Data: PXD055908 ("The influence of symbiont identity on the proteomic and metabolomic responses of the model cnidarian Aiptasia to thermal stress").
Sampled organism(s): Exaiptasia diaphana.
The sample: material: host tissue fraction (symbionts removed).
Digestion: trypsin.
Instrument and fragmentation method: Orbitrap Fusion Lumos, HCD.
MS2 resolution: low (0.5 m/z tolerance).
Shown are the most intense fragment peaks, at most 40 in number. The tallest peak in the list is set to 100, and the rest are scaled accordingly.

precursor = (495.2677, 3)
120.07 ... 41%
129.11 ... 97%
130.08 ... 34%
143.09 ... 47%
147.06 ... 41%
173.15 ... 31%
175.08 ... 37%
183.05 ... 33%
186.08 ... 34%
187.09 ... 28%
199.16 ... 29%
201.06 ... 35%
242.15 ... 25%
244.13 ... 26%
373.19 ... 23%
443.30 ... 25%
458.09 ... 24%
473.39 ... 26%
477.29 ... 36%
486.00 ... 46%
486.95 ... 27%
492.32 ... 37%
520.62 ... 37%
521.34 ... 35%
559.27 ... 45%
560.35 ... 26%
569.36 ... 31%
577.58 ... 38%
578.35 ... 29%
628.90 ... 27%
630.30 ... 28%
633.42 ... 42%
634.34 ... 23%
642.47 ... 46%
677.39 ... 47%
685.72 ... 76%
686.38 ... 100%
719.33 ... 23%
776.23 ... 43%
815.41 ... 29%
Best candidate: ISENGPAGKDNILR (confidence 99%)
PTMs: none
Elemental formula: C62H106N20O22
Intensity explained: 24%
Bond coverage: 7 of 13
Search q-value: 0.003
Source protein: PDZ domain-containing protein (A0A913YDQ7)
Protein's organism: Exaiptasia diaphana
Order not shown by the fragments: E3-N4, P6-A7, G8-K9, D10-L13
Identified fragments:
175.08 y1
630.30 y5
815.41 y7
492.32 y9++
520.62 y10++
642.47 y12++
685.72 y13++
201.06 b2
173.15 a2